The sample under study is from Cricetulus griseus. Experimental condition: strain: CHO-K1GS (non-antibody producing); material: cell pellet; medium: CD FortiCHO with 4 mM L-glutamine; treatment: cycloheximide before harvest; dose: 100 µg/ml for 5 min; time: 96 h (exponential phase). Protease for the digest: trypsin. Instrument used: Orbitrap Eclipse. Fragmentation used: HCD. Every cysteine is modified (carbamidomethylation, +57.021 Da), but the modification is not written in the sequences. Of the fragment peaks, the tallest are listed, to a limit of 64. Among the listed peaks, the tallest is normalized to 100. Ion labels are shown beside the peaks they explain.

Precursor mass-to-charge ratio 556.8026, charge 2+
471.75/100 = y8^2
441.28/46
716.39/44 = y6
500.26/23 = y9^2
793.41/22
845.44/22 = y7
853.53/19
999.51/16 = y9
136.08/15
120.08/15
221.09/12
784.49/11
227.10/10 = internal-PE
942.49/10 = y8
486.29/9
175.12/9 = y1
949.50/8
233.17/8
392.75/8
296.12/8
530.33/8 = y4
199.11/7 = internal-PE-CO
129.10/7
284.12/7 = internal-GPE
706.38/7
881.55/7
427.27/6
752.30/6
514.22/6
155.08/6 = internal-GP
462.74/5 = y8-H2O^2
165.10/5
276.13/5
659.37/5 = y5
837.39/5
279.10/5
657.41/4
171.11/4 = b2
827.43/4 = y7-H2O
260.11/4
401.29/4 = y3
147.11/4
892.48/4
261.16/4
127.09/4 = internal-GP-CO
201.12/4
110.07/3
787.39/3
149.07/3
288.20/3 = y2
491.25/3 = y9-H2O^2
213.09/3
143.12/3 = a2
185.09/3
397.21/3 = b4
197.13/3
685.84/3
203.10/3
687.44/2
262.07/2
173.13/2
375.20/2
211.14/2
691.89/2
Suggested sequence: LGPEGEELIR - 0.99
PTMs: none
Molecular formula: C48H81N13O17
Theoretical neutral mass: 1111.5873 Da
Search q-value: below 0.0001
Observed mass: 1111.591 Da
Order not fixed by the main ion series: none